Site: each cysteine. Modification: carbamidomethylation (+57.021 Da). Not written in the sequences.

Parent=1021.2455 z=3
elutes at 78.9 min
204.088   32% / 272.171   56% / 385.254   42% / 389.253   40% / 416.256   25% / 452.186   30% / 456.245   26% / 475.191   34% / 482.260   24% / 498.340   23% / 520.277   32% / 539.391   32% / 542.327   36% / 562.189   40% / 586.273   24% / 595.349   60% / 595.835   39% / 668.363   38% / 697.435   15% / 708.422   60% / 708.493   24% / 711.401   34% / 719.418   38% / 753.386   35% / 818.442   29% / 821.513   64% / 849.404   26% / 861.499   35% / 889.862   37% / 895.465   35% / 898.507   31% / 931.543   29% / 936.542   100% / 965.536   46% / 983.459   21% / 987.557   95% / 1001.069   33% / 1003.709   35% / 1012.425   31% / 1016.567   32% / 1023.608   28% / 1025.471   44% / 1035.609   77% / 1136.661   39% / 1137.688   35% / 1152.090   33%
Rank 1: (+26)-VQDLLLLDVTPLSLGLETAGGVMTTLIPR (confidence 40%)
Annotation: 272.171 y2, 385.254 y3, 498.340 y4, 987.557 y9, 482.260 b4, 595.349 b5, 708.422 b6, 821.513 b7, 936.542 b8, 1035.609 b9, 1136.661 b10

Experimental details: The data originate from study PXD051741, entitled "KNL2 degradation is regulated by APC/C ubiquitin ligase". Biological source: Arabidopsis thaliana. Conditions of this sample: extract: IgG bead affinity purification, in-gel tryptic digest. Protease used: trypsin. Instrument for these spectra: maXis.